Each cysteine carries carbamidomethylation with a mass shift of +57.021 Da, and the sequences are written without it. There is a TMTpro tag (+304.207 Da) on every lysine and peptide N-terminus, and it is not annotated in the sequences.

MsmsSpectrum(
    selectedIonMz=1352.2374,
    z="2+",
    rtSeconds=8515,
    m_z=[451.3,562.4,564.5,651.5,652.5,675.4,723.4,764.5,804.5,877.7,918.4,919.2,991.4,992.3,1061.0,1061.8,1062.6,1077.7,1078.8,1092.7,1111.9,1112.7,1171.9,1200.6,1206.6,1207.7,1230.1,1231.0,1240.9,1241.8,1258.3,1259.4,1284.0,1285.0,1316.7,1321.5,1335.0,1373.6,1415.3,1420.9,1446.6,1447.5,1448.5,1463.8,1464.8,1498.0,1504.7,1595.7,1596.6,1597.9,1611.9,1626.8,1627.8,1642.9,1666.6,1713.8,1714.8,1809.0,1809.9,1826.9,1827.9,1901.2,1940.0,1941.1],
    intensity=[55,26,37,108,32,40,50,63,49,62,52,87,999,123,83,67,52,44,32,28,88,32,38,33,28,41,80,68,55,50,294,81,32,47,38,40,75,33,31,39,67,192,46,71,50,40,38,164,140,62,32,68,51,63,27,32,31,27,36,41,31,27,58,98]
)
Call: QEIECQNQEYSLLLSIK (99%)
Molecular formula: C106[13C]14H197N25[15N]4O38S
Theoretical neutral mass: 2702.4446 Da
Mass error: +5.8 ppm
Intensity explained: 29%
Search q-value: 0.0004
Protein: Keratin, type I cytoskeletal 9 (KRT9, P35527)
Neutral mass: 2702.460 Da
Peak labels: y1 at 451.3; y2 at 564.5; y3 at 651.5; y4 at 764.5; y5 at 877.7; y7 at 1077.7; y8 at 1240.9; y10 at 1498.0; y11 at 1611.9; b2 at 562.4; b3 at 675.4; b4 at 804.5; b6 at 1092.7; b7 at 1206.6; b9 at 1463.8; b10 at 1626.8; b11 at 1713.8; b12 at 1826.9; b13 at 1940.0; b8-H2O at 1316.7; b9-NH3 at 1446.6; b12-H2O at 1809.0; b12-NH3 at 1809.9; y3 isotope at 652.5; y7 isotope at 1078.8; y8 isotope at 1241.8; b9 isotope at 1464.8; b10 isotope at 1627.8; b11 isotope at 1714.8; b12 isotope at 1827.9

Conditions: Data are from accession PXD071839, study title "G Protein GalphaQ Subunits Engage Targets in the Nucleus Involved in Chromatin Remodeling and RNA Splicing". The sample was prepared from Homo sapiens. Sample details: strain: HEK293A; material: cells; extract: streptavidin pulldown of biotinylated proteins; multiplexed conditions: Galphaq(Q209L)-TurboID, Galphaq(wild type)-TurboID, TurboID-CaaX control. Proteins were subjected to digestion with trypsin. Tandem mass spectra were obtained on Orbitrap Fusion by means of CID fragmentation. Low-resolution MS/MS; allow 0.5 m/z on fragment masses.